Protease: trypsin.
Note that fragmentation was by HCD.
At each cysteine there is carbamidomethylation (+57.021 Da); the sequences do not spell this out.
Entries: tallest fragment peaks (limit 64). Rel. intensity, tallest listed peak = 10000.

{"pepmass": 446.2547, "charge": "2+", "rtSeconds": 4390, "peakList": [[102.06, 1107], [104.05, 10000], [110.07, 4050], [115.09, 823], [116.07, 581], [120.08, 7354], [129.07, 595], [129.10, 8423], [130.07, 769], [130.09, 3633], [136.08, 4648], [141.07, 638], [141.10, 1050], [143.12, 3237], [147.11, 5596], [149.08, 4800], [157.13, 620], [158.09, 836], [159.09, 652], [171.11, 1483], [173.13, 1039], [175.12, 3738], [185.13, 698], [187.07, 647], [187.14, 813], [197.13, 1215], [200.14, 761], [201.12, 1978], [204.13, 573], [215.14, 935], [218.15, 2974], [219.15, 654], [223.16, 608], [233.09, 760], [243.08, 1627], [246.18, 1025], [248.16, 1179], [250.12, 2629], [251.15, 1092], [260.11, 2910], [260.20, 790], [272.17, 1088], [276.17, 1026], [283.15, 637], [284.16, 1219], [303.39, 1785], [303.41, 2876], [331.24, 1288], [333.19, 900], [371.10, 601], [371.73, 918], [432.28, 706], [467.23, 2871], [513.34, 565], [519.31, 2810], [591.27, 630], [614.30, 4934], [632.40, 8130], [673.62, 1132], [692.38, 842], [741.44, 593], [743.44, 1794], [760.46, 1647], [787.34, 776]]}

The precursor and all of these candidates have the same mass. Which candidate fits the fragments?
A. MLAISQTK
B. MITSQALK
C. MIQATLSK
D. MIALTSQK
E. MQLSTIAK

The answer is E.

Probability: 99%
Annotated peaks:
immonium M: 104.05
y1-H2O: 129.10
y1-NH3: 130.09
y1: 147.11
y2-H2O: 200.14
y2-NH3: 201.12
y2: 218.15
b2-NH3: 243.08
b2: 260.11
y3: 331.24
y7-H2O 2+: 371.73
y4: 432.28
y5: 519.31
y6: 632.40
y7-NH3: 743.44
y7: 760.46